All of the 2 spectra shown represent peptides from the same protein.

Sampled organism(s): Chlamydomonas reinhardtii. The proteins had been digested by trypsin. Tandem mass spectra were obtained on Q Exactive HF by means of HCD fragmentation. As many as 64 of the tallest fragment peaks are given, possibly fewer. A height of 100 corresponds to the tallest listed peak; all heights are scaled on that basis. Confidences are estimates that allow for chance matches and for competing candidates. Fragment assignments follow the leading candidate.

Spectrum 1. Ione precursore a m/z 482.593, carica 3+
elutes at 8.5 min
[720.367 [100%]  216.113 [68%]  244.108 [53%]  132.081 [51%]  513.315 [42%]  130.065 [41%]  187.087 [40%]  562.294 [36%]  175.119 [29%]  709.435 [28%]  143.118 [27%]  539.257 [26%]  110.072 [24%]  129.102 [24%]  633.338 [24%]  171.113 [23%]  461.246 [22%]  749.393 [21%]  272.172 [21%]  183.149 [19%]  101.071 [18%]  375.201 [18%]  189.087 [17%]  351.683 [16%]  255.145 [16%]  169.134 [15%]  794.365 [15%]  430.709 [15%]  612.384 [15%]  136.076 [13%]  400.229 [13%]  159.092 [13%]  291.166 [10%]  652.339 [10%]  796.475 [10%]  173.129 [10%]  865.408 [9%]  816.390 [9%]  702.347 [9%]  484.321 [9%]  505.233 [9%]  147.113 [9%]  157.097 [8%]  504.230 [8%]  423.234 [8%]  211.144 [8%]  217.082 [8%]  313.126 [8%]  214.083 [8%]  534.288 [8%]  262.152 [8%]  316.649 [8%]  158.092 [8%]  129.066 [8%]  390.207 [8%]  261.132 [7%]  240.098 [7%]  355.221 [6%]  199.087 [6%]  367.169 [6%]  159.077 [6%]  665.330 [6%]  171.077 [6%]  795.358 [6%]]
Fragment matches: y1 175.119 | y2 272.172 | y3 400.229 | y4 513.315 | y5 612.384 | y6 709.435 | y6++ 355.221 | y7 796.475 | y1-NH3 158.092 | y2-NH3 255.145 | b2-NH3 240.098 | b3-H2O 367.169 | b4-H2O 504.230 | b5-H2O++ 316.649 | a1 101.071 | imm(H) 110.072
Top hit: QQQHQSPVLQPR, probability 99%

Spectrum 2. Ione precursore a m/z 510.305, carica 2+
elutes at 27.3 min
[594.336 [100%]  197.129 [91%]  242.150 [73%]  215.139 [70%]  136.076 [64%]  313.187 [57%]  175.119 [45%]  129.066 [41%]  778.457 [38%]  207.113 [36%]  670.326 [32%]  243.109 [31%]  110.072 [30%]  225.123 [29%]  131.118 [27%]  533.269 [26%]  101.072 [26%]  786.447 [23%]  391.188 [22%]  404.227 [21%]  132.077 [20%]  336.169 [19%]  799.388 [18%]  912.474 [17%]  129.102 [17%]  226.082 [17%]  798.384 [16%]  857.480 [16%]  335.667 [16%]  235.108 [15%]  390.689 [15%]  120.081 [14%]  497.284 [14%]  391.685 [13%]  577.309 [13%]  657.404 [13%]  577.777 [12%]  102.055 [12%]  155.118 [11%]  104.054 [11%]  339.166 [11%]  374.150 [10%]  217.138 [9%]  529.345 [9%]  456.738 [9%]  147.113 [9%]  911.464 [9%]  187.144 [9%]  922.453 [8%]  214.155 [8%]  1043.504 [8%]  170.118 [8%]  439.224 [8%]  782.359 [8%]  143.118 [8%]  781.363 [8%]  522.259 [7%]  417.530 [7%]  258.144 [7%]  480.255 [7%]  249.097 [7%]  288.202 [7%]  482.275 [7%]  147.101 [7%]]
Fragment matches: y1 175.119 | y4 497.284 | y5 594.336 | y7 778.457 | b2 242.150 | b3 313.187 | y4-NH3 480.255 | y5-NH3 577.309 | b2-NH3 225.123 | a2 214.155 | imm(Q) 101.072
Top hit: LQALPPPQR, probability 99%

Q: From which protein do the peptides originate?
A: Uncharacterized protein (CHLRE_11g479550v5, A0A2K3D8K9).

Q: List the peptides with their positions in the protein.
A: LQALPPPQR (191-199), QQQHQSPVLQPR (1271-1282).

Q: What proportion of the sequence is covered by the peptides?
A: The peptides cover 21 of the 1357 residues, i.e. 2%.